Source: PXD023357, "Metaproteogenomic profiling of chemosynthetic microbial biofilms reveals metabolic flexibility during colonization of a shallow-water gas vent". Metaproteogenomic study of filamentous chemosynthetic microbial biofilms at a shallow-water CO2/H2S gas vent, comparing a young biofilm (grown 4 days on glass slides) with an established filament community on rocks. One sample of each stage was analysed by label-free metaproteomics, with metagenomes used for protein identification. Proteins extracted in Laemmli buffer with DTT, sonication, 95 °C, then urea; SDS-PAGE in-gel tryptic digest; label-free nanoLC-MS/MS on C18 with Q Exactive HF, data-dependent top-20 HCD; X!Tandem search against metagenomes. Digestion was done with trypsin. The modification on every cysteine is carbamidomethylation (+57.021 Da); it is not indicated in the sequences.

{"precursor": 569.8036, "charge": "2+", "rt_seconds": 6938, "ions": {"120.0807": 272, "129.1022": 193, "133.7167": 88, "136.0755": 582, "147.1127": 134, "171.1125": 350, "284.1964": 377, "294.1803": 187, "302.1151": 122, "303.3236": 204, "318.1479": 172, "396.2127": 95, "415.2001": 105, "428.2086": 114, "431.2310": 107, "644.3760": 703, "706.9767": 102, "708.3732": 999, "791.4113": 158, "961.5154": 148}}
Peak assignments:
| m/z | ion |
|---|---|
| 147.1127 | y(1) |
| 294.1803 | y(2) |
| 708.3732 | y(6) |
| 428.2086 | y(7)(2+) |
| 171.1125 | b(2) |
| 284.1964 | b(3) |
| 431.2310 | b(4) |
| 129.1022 | y(1)-H2O |
| 644.3760 | y(6)-CH4SO |
| 791.4113 | y(7)-CH4SO |
| 961.5154 | y(9)-CH4SO |
| 302.1151 | internal M(+15.99)PG |
| 318.1479 | internal GIM(+15.99) |
| 415.2001 | internal GIM(+15.99)P |
| 120.0807 | immonium F |
Best match: IGIM(+15.99)PGM(+15.99)IFK (secure, 98%)
Modified residues: oxidation on M4 and oxidation on M7 | Chemical formula: C52H87N11O13S2 | Share of listed intensity explained: 79% | Bonds covered: 5 of 9 | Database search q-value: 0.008 | Residues the ladder does not order: I1-G2, P5-I8